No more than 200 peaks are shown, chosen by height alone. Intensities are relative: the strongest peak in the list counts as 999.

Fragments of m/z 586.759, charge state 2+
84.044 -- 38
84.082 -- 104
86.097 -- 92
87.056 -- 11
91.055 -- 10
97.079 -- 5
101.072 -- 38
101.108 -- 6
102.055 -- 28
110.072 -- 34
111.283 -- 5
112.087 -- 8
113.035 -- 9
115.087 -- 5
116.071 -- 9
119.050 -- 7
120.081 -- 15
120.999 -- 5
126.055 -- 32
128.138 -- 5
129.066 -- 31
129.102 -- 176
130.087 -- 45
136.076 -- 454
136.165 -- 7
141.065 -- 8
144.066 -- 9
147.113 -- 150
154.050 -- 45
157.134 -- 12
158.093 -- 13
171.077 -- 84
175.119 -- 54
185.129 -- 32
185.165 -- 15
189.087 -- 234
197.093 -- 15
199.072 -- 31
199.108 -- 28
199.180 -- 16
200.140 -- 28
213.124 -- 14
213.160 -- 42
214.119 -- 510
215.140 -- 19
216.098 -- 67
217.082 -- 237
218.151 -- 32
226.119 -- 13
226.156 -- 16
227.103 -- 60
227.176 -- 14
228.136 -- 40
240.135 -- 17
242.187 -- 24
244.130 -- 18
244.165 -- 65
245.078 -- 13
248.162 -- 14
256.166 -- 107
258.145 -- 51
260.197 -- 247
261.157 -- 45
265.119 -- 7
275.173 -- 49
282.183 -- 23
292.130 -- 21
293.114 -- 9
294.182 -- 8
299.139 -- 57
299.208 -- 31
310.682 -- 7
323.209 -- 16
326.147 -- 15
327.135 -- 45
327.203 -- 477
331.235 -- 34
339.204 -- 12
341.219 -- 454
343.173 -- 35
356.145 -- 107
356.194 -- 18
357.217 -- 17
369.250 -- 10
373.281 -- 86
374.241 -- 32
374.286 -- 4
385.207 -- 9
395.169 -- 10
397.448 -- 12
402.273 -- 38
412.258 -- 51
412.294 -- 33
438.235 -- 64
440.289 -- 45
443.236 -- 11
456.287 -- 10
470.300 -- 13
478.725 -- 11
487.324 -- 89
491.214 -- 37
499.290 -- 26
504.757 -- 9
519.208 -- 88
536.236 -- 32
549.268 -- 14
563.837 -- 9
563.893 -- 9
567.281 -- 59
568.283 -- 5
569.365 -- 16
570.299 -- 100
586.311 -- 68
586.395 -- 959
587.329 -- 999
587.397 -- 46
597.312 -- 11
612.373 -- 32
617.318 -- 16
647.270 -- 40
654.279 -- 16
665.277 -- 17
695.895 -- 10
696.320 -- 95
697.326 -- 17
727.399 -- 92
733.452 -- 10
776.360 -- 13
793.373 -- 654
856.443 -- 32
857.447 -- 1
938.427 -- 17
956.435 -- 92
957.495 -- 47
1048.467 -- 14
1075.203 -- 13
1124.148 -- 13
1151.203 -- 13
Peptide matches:
  SEYPEEYQK, probability 99%
PTMs: none
Cleavages seen: 7 of 8
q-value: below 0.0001
Protein match: HD domain-containing protein (FUT82_11320, A0A0B7GQB0)
Location: 87-95
Peak annotations:
84.044,Imm-E-H2O
84.082,Imm-K-NH3
101.072,Imm-Q
101.108,Imm-K
102.055,Imm-E
129.102,y1-H2O
130.087,y1-NH3
136.076,Imm-Y
147.113,y1
189.087,a2
199.072,b2-H2O
217.082,b2
258.145,y2-NH3
275.173,y2
356.145,internal-PEE
438.235,y3
478.725,y7++
519.208,internal-EYPE
549.268,y4-H2O
567.281,y4
568.283,y4 13C
647.270,internal-PEEYQ
696.320,y5
697.326,y5 13C
793.373,y6
938.427,y7-H2O
956.435,y7
Probable second peptide in the scan: TNTEDLSAPPK/2 at m/z 586.79, with b2 216.098, y2 244.165, y3 341.219, y4 412.258, y5 499.290, y6 612.373, y7 727.399, y8 856.443, y9 957.495

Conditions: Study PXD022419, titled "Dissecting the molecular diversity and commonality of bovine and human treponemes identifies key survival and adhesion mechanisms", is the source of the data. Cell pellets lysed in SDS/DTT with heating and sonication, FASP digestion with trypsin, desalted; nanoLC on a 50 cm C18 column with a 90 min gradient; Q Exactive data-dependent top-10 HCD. Proteins were digested with trypsin. Which instrument? Q Exactive.